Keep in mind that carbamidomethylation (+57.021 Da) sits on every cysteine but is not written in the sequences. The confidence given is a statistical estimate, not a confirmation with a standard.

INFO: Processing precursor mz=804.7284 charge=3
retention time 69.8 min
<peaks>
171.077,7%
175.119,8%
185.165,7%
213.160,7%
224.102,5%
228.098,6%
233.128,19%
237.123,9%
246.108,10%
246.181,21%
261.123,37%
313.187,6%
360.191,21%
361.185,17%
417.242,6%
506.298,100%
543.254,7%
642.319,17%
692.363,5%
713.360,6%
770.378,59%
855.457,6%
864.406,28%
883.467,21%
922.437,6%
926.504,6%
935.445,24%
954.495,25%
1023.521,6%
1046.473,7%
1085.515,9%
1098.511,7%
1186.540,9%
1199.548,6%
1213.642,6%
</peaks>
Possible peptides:
- ERDAAVAGLASTATYAGDADPYVK (confidence 0.99)
Modified residues: none | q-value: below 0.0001 | Residues whose order the peaks leave open: E1-A5, S11-A13, G17-D18, A19-D20, P21-Y22, V23-K24
Annotated peaks:
| m/z | ion |
|---|---|
| 506.298 | y4+ |
| 770.378 | b8+ |
| 261.123 | PY internal |
| 864.406 | y8+ |
| 954.495 | b10+ |
| 935.445 | y9+ |
| 883.467 | b9+ |
| 246.181 | y2+ |
| 360.191 | PYV internal |
| 233.128 | PY-CO internal |
| 642.319 | b6+ |
| 1098.511 | y10+ |
| 543.254 | b5+ |
| 926.504 | a10+ |
| 228.098 | b4-NH3++ |
| 1199.548 | y11+ |
| 713.360 | b7+ |
| 313.187 | AAVA internal |
| 1023.521 | b11-H2O+ |
| 692.363 | y6+ |

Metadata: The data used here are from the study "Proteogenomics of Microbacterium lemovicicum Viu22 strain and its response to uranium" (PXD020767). Source organism: Microbacterium sp. LEw-1055. Digestion protease: trypsin. The mass spectrometer was Q Exactive HF.